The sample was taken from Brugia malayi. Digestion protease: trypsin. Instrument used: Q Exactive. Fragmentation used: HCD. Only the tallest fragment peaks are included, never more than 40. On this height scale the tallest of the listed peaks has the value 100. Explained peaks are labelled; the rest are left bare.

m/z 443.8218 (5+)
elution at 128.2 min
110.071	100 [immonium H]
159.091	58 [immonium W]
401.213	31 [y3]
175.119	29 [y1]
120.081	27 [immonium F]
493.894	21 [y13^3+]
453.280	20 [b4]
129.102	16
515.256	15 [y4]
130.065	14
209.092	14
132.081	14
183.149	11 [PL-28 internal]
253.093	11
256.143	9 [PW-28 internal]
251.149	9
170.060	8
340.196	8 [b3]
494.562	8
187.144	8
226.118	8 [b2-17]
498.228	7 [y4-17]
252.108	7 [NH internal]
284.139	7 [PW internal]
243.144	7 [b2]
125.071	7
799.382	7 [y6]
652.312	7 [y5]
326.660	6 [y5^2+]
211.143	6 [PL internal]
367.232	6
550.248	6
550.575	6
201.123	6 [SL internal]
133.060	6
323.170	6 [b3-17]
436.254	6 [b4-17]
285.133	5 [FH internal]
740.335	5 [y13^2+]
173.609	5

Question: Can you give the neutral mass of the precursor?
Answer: Take the m/z, subtract 1.00728, multiply what remains by 5, and you get 2214.073 Da.

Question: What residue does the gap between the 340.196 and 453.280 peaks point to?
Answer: Peak-to-peak difference 113.084; matches leucine or isoleucine (L/I), residue mass 113.084.

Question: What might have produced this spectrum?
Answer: NKPLPWGDGNHSLFHNPER
Confidence in the match: 99%

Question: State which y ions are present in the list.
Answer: y1, y3, y4, y5, y6 and y13.

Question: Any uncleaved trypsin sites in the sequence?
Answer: None were missed.

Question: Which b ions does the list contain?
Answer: b2, b3 and b4.